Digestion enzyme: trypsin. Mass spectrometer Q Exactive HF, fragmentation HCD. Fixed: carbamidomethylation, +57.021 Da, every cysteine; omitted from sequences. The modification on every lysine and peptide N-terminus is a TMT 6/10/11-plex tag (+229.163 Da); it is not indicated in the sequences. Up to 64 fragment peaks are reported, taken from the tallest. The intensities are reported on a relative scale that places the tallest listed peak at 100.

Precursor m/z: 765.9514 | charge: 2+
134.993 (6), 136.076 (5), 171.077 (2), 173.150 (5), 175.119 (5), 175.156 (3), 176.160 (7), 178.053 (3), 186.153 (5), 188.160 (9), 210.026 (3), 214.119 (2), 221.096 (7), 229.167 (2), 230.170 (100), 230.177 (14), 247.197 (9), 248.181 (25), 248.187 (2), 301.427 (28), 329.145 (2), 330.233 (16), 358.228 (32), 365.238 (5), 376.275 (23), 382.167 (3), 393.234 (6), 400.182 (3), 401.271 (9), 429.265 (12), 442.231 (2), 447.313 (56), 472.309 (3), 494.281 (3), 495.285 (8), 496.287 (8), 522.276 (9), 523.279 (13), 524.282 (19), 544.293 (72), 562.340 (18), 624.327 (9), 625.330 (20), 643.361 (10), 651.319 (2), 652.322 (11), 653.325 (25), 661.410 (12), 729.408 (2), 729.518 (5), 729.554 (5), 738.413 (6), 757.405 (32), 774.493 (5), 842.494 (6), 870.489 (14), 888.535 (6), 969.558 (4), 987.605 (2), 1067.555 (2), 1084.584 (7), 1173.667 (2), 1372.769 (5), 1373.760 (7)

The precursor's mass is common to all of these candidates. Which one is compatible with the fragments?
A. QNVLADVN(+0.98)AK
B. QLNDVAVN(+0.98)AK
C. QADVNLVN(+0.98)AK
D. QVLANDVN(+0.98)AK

QADVNLVN(+0.98)AK, option C.

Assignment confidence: 0.99
Fragment annotation:
int. VN	214.119
intact tag	230.170
int. DVN	329.145
a1	330.233
b1	358.228
y1	376.275
int. ADVN	400.182
a2	401.271
b2	429.265
int. DVNL	442.231
y2	447.313
b3	544.293
y3	562.340
b4	643.361
y4	661.410
a5	729.408
b5	757.405
y5	774.493
a6	842.494
b6	870.489
y6	888.535
b7	969.558
y7	987.605
b8-NH3	1067.555
b8	1084.584
y9	1173.667